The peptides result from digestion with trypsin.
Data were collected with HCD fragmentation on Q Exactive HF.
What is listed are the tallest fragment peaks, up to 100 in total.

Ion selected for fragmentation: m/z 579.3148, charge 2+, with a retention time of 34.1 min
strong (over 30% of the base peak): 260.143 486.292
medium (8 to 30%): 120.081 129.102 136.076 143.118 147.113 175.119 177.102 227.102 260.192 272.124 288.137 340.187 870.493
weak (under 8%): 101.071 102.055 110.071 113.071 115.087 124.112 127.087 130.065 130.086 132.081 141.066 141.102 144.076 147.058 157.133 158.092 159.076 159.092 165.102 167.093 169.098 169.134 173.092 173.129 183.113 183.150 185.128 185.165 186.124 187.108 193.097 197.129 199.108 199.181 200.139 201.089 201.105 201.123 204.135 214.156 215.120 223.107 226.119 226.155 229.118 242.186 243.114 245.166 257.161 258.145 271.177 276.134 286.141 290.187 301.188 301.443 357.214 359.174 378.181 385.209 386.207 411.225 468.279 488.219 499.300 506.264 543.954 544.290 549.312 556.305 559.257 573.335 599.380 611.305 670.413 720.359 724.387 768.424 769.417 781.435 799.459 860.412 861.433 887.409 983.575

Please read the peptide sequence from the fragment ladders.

The 2+ precursor at m/z 579.3148 corresponds to a neutral mass of 1156.615 Da.

Here is the y series, read from the C-terminus and starting from water plus a proton (19.018):
y1 147.113: +128.095 = K
y(n) 486.292: +339.179 = a stretch that the mass alone does not identify
y(n) 599.380: +113.088 = L/I
y(n) 670.413: +71.033 = A
y(n) 799.459: +129.046 = E
y(n) 870.493: +71.034 = A
y(n) 983.575: +113.082 = L/I
Difference between MH+ and the last y ion: 174.05 = perhaps S + S

b ladder (N-terminus first), start = proton (1.007):
b2 288.137: +287.130 = a gap that could be M + R, or T + W
b3 359.174: +71.037 = A
b4 488.219: +129.045 = E
b5 559.257: +71.038 = A

Together the steps give (174.05 Da)LAEAL(339.179 Da)K, with each open stretch written as its mass. L stands for leucine or isoleucine, which have the same mass.

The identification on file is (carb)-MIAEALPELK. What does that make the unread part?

- (carb)-M: calculated 174.046, observed 174.05
- PEL: calculated 339.179, observed 339.179
Total: 1156.616 Da calculated, 1156.615 Da from the precursor.

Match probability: 0.90
Peaks accounted for:
102.055	Imm-E
129.102	y1-18
130.086	y1-17
147.058	a1
147.113	y1
157.133	int(IA-28)
185.128	int(IA)
199.108	int(PE-28)
227.102	int(PE)
242.186	y2-18
260.143	a2
272.124	int(AEA)
288.137	b2
340.187	int(LPE)
359.174	b3
385.209	int(IAEA)
411.225	int(EALP)
468.279	y4-18
486.292	y4
488.219	b4
559.257	b5
599.380	y5
670.413	y6
781.435	y7-18
799.459	y7
870.493	y8
983.575	y9